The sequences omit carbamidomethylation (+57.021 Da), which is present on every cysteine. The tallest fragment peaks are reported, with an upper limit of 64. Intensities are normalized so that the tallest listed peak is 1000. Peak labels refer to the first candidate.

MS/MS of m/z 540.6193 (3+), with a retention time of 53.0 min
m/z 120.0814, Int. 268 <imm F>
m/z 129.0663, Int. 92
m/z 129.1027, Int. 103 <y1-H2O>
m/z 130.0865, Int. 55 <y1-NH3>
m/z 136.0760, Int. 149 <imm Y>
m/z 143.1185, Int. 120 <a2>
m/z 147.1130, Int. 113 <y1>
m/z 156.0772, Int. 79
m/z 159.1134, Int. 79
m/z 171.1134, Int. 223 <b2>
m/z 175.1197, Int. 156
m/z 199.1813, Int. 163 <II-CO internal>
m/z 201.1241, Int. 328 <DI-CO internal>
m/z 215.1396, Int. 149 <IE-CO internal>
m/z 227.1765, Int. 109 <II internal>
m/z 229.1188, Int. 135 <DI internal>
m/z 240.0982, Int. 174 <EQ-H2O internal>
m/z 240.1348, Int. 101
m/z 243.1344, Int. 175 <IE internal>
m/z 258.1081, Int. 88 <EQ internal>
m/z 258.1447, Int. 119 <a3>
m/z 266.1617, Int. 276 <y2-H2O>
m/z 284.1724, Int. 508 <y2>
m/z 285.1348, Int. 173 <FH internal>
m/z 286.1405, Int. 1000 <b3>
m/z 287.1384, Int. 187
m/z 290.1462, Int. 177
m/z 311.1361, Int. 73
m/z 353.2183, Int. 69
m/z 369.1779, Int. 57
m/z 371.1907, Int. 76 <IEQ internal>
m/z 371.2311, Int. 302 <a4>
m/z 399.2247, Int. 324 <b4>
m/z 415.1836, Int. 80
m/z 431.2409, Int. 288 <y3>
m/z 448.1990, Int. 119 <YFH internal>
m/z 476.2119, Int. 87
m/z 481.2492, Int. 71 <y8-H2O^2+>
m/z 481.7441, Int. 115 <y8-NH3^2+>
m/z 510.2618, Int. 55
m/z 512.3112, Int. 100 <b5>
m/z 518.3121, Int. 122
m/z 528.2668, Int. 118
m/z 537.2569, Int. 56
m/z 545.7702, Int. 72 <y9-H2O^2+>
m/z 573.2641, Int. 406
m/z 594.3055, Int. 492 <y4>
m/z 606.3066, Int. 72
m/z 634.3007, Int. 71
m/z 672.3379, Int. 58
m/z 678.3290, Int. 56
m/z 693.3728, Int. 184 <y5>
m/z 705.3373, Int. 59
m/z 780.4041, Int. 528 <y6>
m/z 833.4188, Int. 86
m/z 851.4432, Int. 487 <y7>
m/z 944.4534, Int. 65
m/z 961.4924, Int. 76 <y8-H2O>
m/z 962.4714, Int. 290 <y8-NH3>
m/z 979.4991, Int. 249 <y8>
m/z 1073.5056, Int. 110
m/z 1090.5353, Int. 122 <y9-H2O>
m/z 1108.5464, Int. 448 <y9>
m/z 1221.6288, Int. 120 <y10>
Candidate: LGDIIEQASVYFHK (0.99)
Mods: none
Chemical formula: C75H114N18O22
Error: +0.3 ppm
Matched intensity: 78%
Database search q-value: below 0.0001
Protein: serine C-palmitoyltransferase (FUG_LOCUS562628, A0A2H3GJ74)
Location: 10-23
Species: Gibberella zeae

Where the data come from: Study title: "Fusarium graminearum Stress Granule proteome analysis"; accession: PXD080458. The sample was obtained from Fusarium graminearum. Recorded for this sample: extract: stress granule-enriched fraction. The proteins had been digested by trypsin. Acquisition instrument: Q Exactive.